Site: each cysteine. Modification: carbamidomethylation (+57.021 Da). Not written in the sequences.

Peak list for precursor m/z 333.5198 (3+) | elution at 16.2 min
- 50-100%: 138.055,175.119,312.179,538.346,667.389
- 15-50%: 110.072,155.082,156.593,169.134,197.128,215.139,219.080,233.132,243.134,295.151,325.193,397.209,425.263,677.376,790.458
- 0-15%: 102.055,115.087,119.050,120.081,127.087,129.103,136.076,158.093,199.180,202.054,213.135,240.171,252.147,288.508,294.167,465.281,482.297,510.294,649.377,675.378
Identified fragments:
175.12 → y1
312.18 → y2
156.59 → y2(2+)
425.26 → y3
213.14 → y3(2+)
538.35 → y4
667.39 → y5
219.08 → b2
158.09 → y1-NH3
294.17 → y2-H2O
295.15 → y2-NH3
649.38 → y5-H2O
325.19 → y5-H2O(2+)
155.08 → b2-CH4SO
397.21 → b4-CH4SO
510.29 → b5-CH4SO
215.14 → IE-CO internal
243.13 → IE internal
102.06 → imm(E)
110.07 → imm(H)
Call: AM(ox)IELLHR (near certain, 99%)
Modifications: oxidation on M2; Precursor error: -0.3 ppm; Matched intensity: 66%; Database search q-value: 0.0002; Organism: Vibrio cholerae; Order taken from the database: A1-M2

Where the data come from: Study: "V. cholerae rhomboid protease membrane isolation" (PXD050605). Sample source (organism): Vibrio cholerae O1 biovar El Tor str. N16961. The sample: strain: N16961; material: membrane fraction; fraction: gel band 10. Digestion protease: trypsin. The measurements were made on Orbitrap Fusion Lumos.